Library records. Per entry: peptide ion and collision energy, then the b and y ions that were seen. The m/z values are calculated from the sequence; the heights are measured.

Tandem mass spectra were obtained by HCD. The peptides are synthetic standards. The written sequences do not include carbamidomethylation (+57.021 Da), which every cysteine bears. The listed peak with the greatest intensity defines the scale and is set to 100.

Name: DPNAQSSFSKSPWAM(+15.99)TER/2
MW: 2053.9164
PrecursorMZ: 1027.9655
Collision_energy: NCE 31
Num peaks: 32
175.12 10 y1
213.09 5 b2
304.16 3 y2
327.13 15 b3
398.17 25 b4
405.21 7 y3
526.23 17 b5
552.24 4 y4
613.26 7 b6
623.28 5 y5
700.29 3 b7
721.84 2 y12^2
765.36 5 y13^2
809.36 2 y6
829.39 10 y14^2
847.36 3 b8
864.90 12 y15^2
906.41 30 y7
921.93 9 y16^2
934.39 4 b9
970.45 100 y17^2
993.45 28 y8
1062.49 3 b10
1121.54 7 y9
1149.52 9 b11
1208.57 15 y10
1355.64 9 y11
1432.65 2 b13
1442.67 7 y12
1529.71 15 y13
1657.76 6 y14
1728.80 2 y15

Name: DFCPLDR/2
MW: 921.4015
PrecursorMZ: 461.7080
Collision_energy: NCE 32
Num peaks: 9
175.12 23 y1
250.65 7 y4^2
263.10 12 b2
290.15 6 y2
330.66 11 y5^2
403.23 8 y3
423.13 6 b3
500.28 100 y4
660.31 43 y5

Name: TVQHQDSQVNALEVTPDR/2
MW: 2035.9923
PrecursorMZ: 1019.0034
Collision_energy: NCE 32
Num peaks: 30
175.12 70 y1
201.12 24 b2
329.18 20 b3
387.20 84 y3
466.24 52 b4
488.25 85 y4
587.31 49 y5
594.30 42 b5
709.33 33 b6
716.36 51 y6
796.36 10 b7
829.44 29 y7
854.92 100 y15^2
900.48 31 y8
918.95 14 y16^2
924.42 21 b8
968.48 10 y17^2
1014.52 69 y9
1023.49 25 b9
1113.59 46 y10
1137.53 13 b10
1208.57 20 b11
1241.65 19 y11
1321.65 9 b12
1328.68 59 y12
1443.71 98 y13
1450.69 14 b13
1549.76 11 b14
1571.77 62 y14
1708.82 24 y15

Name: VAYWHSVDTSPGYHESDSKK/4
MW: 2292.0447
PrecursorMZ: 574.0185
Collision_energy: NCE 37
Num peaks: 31
147.11 100 y1
171.11 75 b2
275.21 19 y2
362.24 81 y3
383.18 6 y10^3
415.70 43 y7^2
497.24 13 y8^2
525.75 15 y9^2
530.25 20 b9^2
564.30 41 y5
591.94 31 y16^3
617.79 27 y11^2
653.97 10 y17^3
668.31 17 y12^2
693.34 58 y6
708.32 17 y18^3
725.83 16 y13^2
732.00 9 y19^3
732.33 19 b13^2
744.35 12 b6
775.36 20 y14^2
818.88 33 y15^2
830.40 75 y7
887.41 40 y16^2
958.44 12 b8
993.46 19 y8
1050.49 40 y9
1147.54 94 y10
1234.57 17 y11
1335.62 7 y12
1450.64 18 y13

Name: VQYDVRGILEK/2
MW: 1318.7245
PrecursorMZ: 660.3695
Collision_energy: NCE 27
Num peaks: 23
147.11 31 y1
228.13 61 b2
276.16 21 y2
389.24 15 y3
391.20 6 b3
407.76 8 y7^2
466.25 3 b8^2
502.32 2 y4
506.22 10 b4
522.80 4 b9^2
546.81 23 y9^2
559.34 5 y5
587.32 5 b10^2
610.84 60 y10^2
715.45 7 y6
761.39 5 b6
814.51 32 y7
929.54 25 y8
931.50 22 b8
1044.58 37 b9
1092.60 100 y9
1173.63 46 b10
1220.66 6 y10

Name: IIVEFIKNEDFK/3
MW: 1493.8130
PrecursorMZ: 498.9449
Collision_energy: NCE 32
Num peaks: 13
147.11 100 y1
227.18 32 b2
294.18 76 y2
447.24 9 y7^2
520.77 37 y8^2
585.30 19 y9^2
634.83 78 y10^2
652.29 20 y5
691.37 44 y11^2
780.39 38 y6
893.47 19 y7
1040.54 33 y8
1169.58 17 y9

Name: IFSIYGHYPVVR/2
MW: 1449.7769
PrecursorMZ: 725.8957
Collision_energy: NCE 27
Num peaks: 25
175.12 15 y1
261.16 27 b2
274.19 2 y2
348.19 37 b3
385.72 7 y6^2
414.23 5 y7^2
461.28 5 b4
470.31 39 y4
495.76 30 y8^2
552.30 22 y9^2
595.82 100 y10^2
624.34 2 b5
633.37 32 y5
669.35 50 y11^2
681.36 1 b6
770.43 30 y6
818.42 11 b7
827.45 84 y7
981.48 15 b8
990.52 96 y8
1103.60 13 y9
1177.60 2 b10
1190.63 52 y10
1276.67 7 b11
1337.70 4 y11

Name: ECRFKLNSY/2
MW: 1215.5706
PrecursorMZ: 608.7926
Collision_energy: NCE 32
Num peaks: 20
182.08 47 y1
269.11 80 y2
290.08 7 b2
361.18 4 b5^2
383.16 17 y3
417.72 28 b6^2
446.18 28 b3
474.74 50 b7^2
496.24 12 y4
518.26 58 b8^2
544.27 46 y8^2
593.25 27 b4
624.34 13 y5
721.35 100 b5
771.40 5 y6
834.43 78 b6
927.50 11 y7
948.47 47 b7
1035.50 5 b8
1087.54 6 y8

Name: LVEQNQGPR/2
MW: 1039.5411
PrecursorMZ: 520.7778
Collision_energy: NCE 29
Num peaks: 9
175.12 10 y1
213.16 39 b2
272.17 9 y2
329.19 20 y3
414.70 11 y7^2
464.24 10 y8^2
571.29 18 y5
699.35 21 y6
828.40 100 y7